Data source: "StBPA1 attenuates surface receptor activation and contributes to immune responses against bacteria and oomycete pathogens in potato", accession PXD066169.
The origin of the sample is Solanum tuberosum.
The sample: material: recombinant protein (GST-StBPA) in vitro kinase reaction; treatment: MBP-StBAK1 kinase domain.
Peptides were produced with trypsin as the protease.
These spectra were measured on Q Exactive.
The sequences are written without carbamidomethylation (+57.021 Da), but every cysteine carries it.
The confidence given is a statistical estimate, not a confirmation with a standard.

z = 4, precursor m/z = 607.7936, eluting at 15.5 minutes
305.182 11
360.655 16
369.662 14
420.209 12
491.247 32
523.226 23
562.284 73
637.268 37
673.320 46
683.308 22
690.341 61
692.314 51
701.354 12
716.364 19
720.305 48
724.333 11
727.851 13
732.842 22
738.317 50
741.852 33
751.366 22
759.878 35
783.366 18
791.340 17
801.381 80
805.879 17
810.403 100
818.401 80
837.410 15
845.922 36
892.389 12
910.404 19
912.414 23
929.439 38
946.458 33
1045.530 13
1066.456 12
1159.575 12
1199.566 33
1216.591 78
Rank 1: GHAQENTATSSKGNVQQQAADSAK
Confidence: 98%
Lower-ranked matches: none
Mods: none
Elemental formula: C96H158N34O40
Theoretical neutral mass: 2427.1375 Da
Share of listed intensity explained: 94%
Backbone bonds with an ion: 16 of 23
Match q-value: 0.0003
From protein: Nucleic acid binding protein (LOC102601596, M1CKN2)
Taxon: Solanum tuberosum
Observed mass: 2427.145 Da
Residues whose order the peaks leave open: G1-E5, S11-K12, S22-K24
Fragment ions: 305.182 (y3); 360.655 (b7-H2O^2); 369.662 (b7^2); 420.209 (y4); 491.247 (y5); 523.226 (b5); 562.284 (y6); 637.268 (b6); 673.320 (y7-NH3); 683.308 (b14-H2O^2); 690.341 (y7); 692.314 (b14^2); 716.364 (y14^2); 720.305 (b7-H2O); 732.842 (b15-H2O^2); 738.317 (b7); 741.852 (b15^2); 751.366 (y15-NH3^2); 759.878 (y15^2); 791.340 (b8-H2O); 801.381 (y8-NH3); 805.879 (b16^2); 810.403 (y16^2); 818.401 (y8); 837.410 (y17-NH3^2); 845.922 (y17^2); 892.389 (b9-H2O); 910.404 (b9); 929.439 (y9-NH3); 946.458 (y9); 1045.530 (y10); 1066.456 (b11-H2O); 1159.575 (y11); 1199.566 (y12-NH3); 1216.591 (y12)